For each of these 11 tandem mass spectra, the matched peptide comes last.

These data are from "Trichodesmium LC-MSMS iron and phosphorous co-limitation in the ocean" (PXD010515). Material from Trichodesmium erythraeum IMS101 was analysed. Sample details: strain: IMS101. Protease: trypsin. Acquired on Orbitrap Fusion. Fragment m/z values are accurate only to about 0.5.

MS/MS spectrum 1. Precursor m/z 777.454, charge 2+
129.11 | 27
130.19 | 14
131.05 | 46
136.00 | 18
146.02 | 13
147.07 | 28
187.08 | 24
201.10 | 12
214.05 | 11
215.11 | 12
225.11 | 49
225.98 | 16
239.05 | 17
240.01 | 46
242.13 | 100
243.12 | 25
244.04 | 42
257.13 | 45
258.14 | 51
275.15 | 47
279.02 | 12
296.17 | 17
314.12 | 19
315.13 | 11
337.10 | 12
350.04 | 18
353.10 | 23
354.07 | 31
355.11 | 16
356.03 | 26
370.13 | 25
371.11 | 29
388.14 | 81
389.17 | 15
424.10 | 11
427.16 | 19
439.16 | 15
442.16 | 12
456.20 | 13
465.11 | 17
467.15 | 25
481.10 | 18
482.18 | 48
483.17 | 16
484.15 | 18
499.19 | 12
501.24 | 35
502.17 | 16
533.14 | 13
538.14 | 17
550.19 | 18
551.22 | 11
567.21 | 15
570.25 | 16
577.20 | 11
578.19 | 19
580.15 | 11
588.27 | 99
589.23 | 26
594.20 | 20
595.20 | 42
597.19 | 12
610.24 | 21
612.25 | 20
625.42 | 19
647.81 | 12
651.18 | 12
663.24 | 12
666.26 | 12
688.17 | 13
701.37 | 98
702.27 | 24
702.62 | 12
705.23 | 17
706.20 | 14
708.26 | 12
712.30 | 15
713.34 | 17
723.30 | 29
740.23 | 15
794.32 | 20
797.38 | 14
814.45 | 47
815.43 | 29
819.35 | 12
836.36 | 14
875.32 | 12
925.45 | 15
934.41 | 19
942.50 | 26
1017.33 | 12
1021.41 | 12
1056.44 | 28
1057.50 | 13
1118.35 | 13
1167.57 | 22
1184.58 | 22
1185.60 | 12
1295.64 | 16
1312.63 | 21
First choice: LQQQNQILSILQK
Conf.: near certain, 99%
Ions assigned:
mz,ion
242.13,b2
588.27,y5
701.37,y6
388.14,y3
225.11,b2-NH3
275.15,y2
814.45,y7
257.13,y2-H2O
595.20,b5-NH3
501.24,y4
371.11,y3-NH3
815.43,y7 13C
723.30,b6-NH3
147.07,y1
1056.44,y9
942.50,y8
589.23,y5 13C
370.13,b3
702.27,y6 13C
353.10,b3-NH3
1184.58,y10
1167.57,y10-NH3
1312.63,y11
594.20,b5-H2O
612.25,b5
481.10,b4-NH3
1295.64,y11-NH3
570.25,y5-H2O
925.45,y8-NH3
389.17,y3 13C
740.23,b6
836.36,b7-NH3
1057.50,y9 13C
1185.60,y10 13C
214.05,a2

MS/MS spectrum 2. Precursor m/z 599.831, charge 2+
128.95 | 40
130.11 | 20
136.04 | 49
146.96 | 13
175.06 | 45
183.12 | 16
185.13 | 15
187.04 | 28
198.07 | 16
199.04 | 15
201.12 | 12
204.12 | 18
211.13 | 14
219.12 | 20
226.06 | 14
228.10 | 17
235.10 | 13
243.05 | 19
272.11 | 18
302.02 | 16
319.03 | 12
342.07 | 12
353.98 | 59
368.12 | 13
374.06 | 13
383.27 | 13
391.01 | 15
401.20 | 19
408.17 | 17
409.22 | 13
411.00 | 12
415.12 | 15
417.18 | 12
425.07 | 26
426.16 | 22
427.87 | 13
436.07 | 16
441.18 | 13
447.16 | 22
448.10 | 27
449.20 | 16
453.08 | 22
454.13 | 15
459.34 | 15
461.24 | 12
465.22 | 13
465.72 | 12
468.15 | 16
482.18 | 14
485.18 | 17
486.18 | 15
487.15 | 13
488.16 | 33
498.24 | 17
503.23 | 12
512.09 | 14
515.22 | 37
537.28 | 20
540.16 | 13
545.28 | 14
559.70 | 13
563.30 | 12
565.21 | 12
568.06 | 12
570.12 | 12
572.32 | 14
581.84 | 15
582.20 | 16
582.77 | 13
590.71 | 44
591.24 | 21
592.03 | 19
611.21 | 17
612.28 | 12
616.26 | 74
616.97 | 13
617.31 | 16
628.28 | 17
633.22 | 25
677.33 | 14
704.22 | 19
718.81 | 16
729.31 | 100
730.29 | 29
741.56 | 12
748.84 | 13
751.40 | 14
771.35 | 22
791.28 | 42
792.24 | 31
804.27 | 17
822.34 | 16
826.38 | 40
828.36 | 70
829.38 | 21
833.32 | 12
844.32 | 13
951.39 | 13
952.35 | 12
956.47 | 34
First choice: QNQVIQALER
Conf.: near certain, 99%
Ions assigned:
mz,ion
729.31,y6
616.26,y5
828.36,y7
353.98,b3-NH3
175.06,y1
590.71,prec-H2O++
956.47,y8
488.16,y4
730.29,y6 13C
453.08,b4-NH3
829.38,y7 13C
243.05,b2
226.06,b2-NH3
565.21,b5-H2O
417.18,y3

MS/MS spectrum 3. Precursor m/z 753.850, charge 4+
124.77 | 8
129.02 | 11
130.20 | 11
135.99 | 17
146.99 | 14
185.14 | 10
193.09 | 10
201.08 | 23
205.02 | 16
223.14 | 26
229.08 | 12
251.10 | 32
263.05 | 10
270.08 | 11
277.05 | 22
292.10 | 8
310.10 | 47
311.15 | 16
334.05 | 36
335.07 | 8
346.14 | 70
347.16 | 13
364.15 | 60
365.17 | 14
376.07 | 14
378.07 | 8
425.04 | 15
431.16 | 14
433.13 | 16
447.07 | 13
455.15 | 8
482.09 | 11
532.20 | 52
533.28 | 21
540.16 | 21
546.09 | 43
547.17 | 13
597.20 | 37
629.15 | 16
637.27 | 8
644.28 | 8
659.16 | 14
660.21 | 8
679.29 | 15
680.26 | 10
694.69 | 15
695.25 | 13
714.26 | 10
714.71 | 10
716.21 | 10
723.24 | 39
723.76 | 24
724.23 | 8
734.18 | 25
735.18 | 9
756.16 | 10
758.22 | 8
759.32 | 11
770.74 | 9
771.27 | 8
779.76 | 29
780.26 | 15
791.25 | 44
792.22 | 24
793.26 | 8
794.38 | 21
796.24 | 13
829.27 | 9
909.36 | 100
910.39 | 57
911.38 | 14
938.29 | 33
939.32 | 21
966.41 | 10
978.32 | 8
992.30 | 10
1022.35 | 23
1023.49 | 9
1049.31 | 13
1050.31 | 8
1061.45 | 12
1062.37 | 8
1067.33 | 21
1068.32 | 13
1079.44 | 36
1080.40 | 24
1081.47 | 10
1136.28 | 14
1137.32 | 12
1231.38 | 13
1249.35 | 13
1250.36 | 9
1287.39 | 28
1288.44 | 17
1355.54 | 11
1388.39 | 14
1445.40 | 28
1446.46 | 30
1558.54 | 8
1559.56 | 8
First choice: HIIPAFDDLGM[Oxidation]EVIGTGYEFGHGDDYK
Conf.: near certain, 99%
Ions assigned:
mz,ion
909.36,b8
346.14,b3-H2O
364.15,b3
910.39,b8 13C
532.20,b5
310.10,y2
791.25,y7
723.24,y13++
597.20,y5
1079.44,b10
938.29,y8
251.10,b2
1446.46,y13 13C
779.76,y14++
1445.40,y13
1287.39,y11
223.14,a2
734.18,y6
1080.40,b10 13C
792.22,y7 13C
1022.35,b9
794.38,b7
1067.33,y9
533.28,b5 13C
939.32,y8 13C
540.16,y4
1288.44,y11 13C
135.99,imm Y
425.04,y3
679.29,b6
694.69,y12++
365.17,b3 13C
146.99,y1
1388.39,y12
1049.31,y9-H2O
1068.32,y9 13C
1061.45,b10-H2O
1355.54,b12
129.02,y1-H2O
716.21,y6-H2O
829.27,y15++
1023.49,b9 13C
735.18,y6 13C
455.15,b8++
1062.37,b10-H2O 13C
292.10,y2-H2O
644.28,y11++
1559.56,y14 13C
1558.54,y14

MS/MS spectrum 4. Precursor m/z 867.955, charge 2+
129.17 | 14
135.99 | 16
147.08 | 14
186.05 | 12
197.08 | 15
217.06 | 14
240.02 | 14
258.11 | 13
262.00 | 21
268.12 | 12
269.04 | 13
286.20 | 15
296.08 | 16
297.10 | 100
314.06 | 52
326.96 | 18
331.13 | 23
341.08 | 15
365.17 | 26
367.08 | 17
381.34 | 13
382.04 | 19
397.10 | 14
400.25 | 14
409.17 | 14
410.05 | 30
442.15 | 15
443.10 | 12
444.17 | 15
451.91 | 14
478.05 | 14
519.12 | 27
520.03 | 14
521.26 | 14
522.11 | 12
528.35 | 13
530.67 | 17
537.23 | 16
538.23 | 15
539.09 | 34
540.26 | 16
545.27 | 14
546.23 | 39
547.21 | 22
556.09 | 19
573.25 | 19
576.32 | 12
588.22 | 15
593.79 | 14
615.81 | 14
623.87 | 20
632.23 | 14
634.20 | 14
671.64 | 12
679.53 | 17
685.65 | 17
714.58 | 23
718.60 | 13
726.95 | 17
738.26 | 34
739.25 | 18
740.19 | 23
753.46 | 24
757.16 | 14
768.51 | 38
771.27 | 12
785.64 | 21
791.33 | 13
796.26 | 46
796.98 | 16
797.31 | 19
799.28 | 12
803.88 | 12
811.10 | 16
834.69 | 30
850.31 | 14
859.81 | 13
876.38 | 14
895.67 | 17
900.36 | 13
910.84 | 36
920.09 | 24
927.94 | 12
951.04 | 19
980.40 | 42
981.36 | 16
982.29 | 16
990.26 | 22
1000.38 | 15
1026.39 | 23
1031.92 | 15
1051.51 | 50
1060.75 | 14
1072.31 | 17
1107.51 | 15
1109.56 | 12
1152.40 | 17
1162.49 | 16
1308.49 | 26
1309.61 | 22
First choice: QGQLEQAIASYSQAIK
Conf.: near certain, 99%
Ions assigned:
mz,ion
297.10,b3-NH3
314.06,b3
1051.51,y10
796.26,y7
980.40,y9
546.23,y5
738.26,b7-NH3
539.09,b5-NH3
410.05,b4-NH3
1308.49,y12
331.13,y3
1026.39,b10
1309.61,y12 13C
556.09,b5
739.25,b7-NH3 13C
135.99,imm Y
296.08,b3-H2O
540.26,b5-NH3 13C
981.36,y9 13C
1162.49,y11-NH3
442.15,y4-NH3
147.08,y1
850.31,b8-H2O or y8-NH3
409.17,b4-H2O
803.88,y15++
186.05,b2

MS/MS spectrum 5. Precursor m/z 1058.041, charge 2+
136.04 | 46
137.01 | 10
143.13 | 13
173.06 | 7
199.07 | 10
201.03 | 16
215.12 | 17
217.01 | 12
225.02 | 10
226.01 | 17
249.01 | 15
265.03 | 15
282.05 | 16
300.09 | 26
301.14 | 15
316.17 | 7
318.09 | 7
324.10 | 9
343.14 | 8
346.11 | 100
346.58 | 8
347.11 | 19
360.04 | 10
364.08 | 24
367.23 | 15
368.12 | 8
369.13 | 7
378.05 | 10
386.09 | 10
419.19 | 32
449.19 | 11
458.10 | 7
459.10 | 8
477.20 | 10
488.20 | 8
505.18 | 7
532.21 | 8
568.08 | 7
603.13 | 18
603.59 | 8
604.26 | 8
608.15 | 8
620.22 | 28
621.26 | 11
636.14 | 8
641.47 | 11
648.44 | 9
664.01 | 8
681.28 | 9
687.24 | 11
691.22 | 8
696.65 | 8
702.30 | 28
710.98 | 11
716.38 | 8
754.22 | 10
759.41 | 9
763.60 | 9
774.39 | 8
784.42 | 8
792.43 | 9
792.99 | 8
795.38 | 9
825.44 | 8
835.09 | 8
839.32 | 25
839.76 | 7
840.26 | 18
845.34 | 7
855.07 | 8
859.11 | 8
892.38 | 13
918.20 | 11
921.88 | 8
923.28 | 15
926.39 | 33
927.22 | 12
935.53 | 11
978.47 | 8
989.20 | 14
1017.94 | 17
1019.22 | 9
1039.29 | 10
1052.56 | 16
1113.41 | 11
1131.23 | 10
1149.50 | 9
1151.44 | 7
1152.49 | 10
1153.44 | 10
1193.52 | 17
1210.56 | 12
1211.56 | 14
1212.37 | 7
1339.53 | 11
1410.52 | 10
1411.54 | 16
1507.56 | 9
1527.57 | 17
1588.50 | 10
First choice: VTYIIDAEGNISHVDQNVK
Conf.: near certain, 99%
Ions assigned:
mz,ion
346.11,b3-H2O
136.04,imm Y
926.39,y8
702.30,y6
839.32,y7
364.08,b3
603.13,y5
1193.52,y11-NH3
201.03,b2
1210.56,y11
927.22,y8 13C
935.53,b17++
449.19,a4
1339.53,y12
687.24,b6-H2O
1410.52,y13
477.20,b4
360.04,y3
1153.44,y10
459.10,b4-H2O
343.14,y3-NH3
488.20,y4
173.06,a2

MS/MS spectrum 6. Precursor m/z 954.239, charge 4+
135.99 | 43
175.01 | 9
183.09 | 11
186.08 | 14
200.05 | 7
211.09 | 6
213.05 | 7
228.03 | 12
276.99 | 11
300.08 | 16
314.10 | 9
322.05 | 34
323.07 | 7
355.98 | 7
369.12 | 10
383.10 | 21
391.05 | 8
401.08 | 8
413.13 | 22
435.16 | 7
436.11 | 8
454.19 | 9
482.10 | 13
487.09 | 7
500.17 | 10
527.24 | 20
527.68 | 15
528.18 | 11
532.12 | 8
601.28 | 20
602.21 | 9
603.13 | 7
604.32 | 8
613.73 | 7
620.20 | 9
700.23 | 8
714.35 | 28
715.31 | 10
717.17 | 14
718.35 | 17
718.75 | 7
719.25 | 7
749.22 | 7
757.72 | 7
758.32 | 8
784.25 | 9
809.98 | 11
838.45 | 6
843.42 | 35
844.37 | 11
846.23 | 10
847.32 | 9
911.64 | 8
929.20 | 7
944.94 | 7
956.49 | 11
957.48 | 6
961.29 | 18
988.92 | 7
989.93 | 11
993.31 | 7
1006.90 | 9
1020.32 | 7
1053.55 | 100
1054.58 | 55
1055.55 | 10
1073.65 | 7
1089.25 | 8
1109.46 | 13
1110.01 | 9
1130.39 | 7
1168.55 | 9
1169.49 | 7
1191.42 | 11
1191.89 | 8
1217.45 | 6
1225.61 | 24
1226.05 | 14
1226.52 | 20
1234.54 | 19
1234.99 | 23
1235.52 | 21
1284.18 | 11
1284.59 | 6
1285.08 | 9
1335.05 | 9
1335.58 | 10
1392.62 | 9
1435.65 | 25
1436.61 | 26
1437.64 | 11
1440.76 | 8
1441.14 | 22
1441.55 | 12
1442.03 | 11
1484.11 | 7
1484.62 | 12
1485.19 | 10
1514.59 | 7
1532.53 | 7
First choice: SAYINANISPDTVSYIESHGTGTPLGDPIEINALKR
Conf.: near certain, 99%
Ions assigned:
mz,ion
1053.55,y9
1054.58,y9 13C
135.99,imm Y
843.42,y7
322.05,b3
714.35,y6
1436.61,y13 13C
1435.65,y13
1225.61,y11
1441.14,y27++
601.28,y5
527.24,y9++
1234.54,y23++
718.35,y13++
1109.46,y21++
956.49,y8
1284.18,y24++
844.37,y7 13C
989.93,y28+++
715.31,y6 13C
1168.55,y10
1392.62,y26++
620.20,b6
175.01,y1
532.12,b5-NH3
1089.25,y31+++
1169.49,y10 13C
435.16,b4
988.92,y19++
1484.11,y28++
944.94,y18++
957.48,y8 13C

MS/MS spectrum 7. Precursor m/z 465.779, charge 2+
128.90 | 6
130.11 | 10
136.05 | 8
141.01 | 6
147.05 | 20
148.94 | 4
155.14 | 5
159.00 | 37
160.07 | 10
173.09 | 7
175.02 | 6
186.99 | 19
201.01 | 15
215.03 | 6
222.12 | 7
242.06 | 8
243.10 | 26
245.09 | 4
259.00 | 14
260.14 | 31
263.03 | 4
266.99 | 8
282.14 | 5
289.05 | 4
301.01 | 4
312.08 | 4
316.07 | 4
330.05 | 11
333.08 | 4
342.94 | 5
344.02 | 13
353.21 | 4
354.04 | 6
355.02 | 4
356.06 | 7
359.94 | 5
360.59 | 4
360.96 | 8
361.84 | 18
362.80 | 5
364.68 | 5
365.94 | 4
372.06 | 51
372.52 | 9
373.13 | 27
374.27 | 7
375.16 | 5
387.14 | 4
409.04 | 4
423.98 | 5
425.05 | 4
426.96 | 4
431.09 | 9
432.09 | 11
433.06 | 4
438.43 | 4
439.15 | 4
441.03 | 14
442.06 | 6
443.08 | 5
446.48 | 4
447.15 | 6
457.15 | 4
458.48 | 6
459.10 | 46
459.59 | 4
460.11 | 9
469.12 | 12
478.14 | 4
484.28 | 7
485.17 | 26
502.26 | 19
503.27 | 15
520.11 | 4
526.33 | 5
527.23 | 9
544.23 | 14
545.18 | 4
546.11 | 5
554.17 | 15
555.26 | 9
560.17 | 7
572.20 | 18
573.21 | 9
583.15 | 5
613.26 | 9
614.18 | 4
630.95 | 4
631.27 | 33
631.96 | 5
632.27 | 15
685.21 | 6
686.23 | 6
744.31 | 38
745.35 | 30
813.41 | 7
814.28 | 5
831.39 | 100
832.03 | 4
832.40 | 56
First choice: VSLEELLK
Conf.: near certain, 99%
Ions assigned:
mz,ion
831.39,y7
744.31,y6
159.00,a2
631.27,y5
260.14,y2
243.10,y2-NH3
485.17,y4-NH3
147.05,y1
502.26,y4
186.99,b2
613.26,y5-H2O
242.06,y2-H2O
813.41,y7-H2O
484.28,y4-H2O
282.14,b3-H2O

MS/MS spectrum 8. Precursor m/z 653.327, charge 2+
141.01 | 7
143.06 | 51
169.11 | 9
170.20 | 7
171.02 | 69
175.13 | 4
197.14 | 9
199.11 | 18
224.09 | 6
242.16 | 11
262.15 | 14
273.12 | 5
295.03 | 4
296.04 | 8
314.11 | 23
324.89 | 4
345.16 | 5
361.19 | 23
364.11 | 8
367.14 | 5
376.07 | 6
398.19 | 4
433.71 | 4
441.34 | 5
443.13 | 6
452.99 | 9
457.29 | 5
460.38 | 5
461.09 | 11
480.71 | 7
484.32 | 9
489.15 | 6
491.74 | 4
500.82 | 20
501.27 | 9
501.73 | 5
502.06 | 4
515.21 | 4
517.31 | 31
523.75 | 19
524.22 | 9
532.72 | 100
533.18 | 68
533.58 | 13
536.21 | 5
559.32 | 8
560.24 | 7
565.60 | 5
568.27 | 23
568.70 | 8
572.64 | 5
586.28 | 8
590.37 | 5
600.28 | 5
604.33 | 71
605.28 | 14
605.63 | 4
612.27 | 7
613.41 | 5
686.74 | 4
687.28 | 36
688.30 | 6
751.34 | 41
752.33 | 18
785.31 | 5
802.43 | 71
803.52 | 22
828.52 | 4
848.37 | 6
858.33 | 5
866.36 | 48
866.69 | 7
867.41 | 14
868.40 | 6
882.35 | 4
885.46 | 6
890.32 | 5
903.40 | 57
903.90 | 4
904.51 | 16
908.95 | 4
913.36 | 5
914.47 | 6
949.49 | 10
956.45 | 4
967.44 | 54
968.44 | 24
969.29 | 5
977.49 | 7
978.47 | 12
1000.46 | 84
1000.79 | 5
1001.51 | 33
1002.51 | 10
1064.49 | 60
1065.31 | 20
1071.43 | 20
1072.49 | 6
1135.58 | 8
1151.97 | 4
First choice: GIAPTDM[Oxidation]SGVVSR
Conf.: near certain, 99%
Ions assigned:
mz,ion
532.72,y10++
604.33,y6
171.02,b2
1064.49,y10
967.44,y9
143.06,a2
866.36,y8
751.34,y7
517.31,y5
968.44,y9 13C
361.19,y3
568.27,y11++
1065.31,y10 13C
523.75,y10-H2O++
752.33,y7 13C
262.15,y2
605.28,y6 13C
242.16,b3
949.49,y9-H2O
484.32,y9++
559.32,y11-H2O++
586.28,y6-H2O
1135.58,y11
848.37,y8-H2O
224.09,b3-H2O
460.38,y4
175.13,y1
433.71,y8++

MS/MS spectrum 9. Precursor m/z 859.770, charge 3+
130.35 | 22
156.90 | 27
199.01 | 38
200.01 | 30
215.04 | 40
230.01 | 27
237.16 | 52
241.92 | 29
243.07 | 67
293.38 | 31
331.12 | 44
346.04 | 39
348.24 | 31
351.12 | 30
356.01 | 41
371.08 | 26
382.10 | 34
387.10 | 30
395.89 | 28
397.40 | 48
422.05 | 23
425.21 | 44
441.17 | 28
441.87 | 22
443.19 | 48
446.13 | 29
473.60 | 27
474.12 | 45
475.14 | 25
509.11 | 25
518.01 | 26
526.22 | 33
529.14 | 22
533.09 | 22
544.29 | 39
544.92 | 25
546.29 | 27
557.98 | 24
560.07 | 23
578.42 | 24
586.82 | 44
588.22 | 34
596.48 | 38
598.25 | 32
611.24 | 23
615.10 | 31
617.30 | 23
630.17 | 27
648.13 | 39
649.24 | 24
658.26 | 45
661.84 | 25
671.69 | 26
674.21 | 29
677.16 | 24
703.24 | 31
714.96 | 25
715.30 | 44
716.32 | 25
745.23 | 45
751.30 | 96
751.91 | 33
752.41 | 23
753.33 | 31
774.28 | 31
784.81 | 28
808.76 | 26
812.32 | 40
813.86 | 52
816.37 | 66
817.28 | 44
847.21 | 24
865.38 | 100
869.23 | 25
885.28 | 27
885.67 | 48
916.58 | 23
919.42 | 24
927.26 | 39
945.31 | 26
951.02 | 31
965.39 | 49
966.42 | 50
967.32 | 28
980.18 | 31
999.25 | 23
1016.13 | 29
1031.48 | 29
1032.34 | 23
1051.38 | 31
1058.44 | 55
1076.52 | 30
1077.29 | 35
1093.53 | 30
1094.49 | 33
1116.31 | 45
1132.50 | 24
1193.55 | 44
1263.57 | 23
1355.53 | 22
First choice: EIISEEEDAVAQAVQTLSDFAALK
Conf.: near certain, 99%
Ions assigned:
mz,ion
751.30,y7
243.07,b2
965.39,y9
443.19,b4
658.26,b12++
331.12,y3
215.04,a2
927.26,b8-H2O
1093.53,y10
945.31,b8
1263.57,y12

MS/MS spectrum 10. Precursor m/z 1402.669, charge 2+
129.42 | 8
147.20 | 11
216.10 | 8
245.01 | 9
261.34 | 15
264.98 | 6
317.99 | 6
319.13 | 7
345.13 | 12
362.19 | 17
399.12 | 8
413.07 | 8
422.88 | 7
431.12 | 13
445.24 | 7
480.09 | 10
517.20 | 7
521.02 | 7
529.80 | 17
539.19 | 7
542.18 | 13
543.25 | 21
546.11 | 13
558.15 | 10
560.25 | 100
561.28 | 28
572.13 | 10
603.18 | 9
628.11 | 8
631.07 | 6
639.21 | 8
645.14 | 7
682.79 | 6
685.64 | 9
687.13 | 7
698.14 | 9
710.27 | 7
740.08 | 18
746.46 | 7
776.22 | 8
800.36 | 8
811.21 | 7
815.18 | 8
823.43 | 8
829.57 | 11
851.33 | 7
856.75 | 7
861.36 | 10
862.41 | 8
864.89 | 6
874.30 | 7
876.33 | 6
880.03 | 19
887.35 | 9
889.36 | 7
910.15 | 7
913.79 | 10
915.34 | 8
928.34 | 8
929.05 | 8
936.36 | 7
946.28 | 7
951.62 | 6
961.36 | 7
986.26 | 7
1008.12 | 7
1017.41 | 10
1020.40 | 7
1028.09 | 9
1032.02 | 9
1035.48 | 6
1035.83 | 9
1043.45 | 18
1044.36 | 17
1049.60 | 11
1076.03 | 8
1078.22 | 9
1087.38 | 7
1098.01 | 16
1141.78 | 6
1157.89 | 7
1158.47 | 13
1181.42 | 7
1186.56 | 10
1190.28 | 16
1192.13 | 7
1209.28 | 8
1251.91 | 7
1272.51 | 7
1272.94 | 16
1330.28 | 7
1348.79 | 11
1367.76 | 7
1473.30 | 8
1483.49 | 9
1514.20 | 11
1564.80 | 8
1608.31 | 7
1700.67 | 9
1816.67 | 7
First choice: VDSDLDDTLIDKENQSEIVDPTTNK
Conf.: near certain, 99%
Ions assigned:
mz,ion
560.25,y5
561.28,y5 13C
543.25,y5-NH3
362.19,y3
261.34,y2
542.18,y5-H2O
345.13,y3-NH3
147.20,y1
861.36,b8
887.35,y8
399.12,b4-H2O
1087.38,b10
445.24,y4-H2O
645.14,b6
946.28,a9

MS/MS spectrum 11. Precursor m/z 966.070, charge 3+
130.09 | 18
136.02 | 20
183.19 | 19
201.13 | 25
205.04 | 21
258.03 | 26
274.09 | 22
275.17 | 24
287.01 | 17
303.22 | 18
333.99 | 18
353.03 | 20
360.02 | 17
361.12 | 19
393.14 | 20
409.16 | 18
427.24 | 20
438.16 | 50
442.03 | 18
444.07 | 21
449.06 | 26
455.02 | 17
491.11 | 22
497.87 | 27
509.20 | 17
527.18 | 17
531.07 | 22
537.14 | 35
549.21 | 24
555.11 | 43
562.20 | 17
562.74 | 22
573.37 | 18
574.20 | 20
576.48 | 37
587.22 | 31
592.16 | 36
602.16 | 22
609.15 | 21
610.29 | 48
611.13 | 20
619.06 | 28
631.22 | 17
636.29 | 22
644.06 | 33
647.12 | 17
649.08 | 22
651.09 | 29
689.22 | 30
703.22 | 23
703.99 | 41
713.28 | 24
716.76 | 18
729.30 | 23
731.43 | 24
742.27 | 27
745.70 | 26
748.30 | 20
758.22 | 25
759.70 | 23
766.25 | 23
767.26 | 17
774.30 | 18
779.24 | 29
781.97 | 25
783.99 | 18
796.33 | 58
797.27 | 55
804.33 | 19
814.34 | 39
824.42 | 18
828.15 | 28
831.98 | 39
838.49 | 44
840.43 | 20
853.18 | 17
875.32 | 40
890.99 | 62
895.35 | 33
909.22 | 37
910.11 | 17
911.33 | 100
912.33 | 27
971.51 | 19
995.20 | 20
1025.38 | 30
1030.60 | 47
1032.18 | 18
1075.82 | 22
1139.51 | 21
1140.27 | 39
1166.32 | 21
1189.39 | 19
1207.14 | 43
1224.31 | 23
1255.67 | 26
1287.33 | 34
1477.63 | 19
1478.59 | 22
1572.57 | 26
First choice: GM[Oxidation]EDGIDEGM[Oxidation]SAVTGQFDIDWGDYQK
Conf.: very likely, 90%
Ions assigned:
mz,ion
911.33,y7
796.33,y6
438.16,y3
610.29,y5
644.06,y10++
779.24,y6-NH3
619.06,b6
912.33,y7 13C
258.03,y2-NH3
449.06,b4
1572.57,y13
275.17,y2
713.28,b14++
205.04,b2
1139.51,y9 or y20++
611.13,y5 13C
136.02,imm Y
333.99,b3
130.09,y1-NH3